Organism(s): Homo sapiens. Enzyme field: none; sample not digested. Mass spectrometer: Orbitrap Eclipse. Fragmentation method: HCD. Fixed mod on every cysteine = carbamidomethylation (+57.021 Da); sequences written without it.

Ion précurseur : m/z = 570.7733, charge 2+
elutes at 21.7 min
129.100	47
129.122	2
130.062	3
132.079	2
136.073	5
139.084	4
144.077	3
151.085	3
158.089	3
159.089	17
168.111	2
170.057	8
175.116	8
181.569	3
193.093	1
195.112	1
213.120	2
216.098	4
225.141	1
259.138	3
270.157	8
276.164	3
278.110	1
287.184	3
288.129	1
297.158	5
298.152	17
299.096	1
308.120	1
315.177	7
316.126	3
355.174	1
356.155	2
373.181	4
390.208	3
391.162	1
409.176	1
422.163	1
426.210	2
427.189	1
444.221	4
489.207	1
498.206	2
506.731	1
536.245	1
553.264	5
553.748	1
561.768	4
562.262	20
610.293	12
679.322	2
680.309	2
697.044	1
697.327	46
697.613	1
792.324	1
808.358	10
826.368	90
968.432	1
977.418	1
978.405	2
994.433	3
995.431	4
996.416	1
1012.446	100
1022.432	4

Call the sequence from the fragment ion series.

Neutral precursor mass: 1139.532 Da, from m/z 570.7733 at charge 2+.

y series, C-terminal end first, starting from the mass of water plus a proton (19.018):
y1 175.116: +156.098 = R
y2 276.164: +101.048 = T
y3 390.208: +114.044 = N
y4 553.264: +163.056 = Y
y5 610.293: +57.029 = G
y6 697.327: +87.034 = S
y7 826.368: +129.041 = E
y8 1012.446: +186.078 = W
Spacing between the final y ion and MH+: 128.09 = K

b series (read from the N-terminus; start 1.007, a proton):
b2 315.177: +314.170 = possibly K + W
b3 444.221: +129.044 = E

Result: KWESGYNTR, 1139.536 Da (calculated).

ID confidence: 0.99
Fragment assignments: 136.073 = imm Y | 158.089 = y1-NH3 | 159.089 = imm W | 175.116 = y1 | 216.098 = int NT | 259.138 = y2-NH3 | 276.164 = y2 | 278.110 = int YN | 287.184 = a2 | 298.152 = b2-NH3 | 315.177 = b2 | 316.126 = int WE | 373.181 = y3-NH3 | 390.208 = y3 | 422.163 = int SGYN | 426.210 = b3-H2O | 444.221 = b3 | 498.206 = y8-NH3^2 | 506.731 = y8^2 | 536.245 = y4-NH3 | 553.264 = y4 | 561.768 = prec-H2O^2 | 562.262 = prec-NH3^2 | 610.293 = y5 | 679.322 = y6-H2O | 680.309 = y6-NH3 | 697.327 = y6 | 808.358 = y7-H2O | 826.368 = y7 | 994.433 = y8-H2O | 995.431 = y8-NH3 | 1012.446 = y8